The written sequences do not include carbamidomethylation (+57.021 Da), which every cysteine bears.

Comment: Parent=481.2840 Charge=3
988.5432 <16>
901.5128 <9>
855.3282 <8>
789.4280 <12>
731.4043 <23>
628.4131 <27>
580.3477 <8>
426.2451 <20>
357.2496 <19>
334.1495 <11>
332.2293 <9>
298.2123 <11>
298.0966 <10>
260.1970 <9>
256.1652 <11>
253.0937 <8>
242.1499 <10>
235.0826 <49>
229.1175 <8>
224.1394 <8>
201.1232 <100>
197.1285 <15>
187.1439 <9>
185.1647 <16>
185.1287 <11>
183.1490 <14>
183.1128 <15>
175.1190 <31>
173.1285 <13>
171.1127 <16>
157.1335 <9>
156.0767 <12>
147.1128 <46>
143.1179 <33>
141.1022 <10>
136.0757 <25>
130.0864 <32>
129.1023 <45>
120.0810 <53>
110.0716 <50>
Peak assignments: [(129.1023, "y1-H2O"), (130.0864, "y1-NH3"), (147.1128, "y1"), (224.1394, "b2-H2O"), (242.1499, "b2"), (332.2293, "y3"), (580.3477, "b6-H2O"), (731.4043, "y7"), (901.5128, "y9"), (988.5432, "y10")]
Sequence: QLVLSGLGDQVGKK [good]
Modified residues: none; Calculated mass: 1440.8300 Da; Precursor error: +0.1 ppm; Explained intensity: 25%; Cleavages seen: 6 of 13; Measured neutral mass: 1440.830 Da

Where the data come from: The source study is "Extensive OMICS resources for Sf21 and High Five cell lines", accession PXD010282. The study's record names Spodoptera frugiperda and Trichoplusia ni. The sample: strain: Sf21; material: cells; extract: tryptic peptides, high pH reversed-phase prefractionated; method: MaxQuant Andromeda peak list, HCD FTMS. The digestion used trypsin. Fragment m/z values are singly charged equivalents where a charge could be assigned, and as recorded otherwise.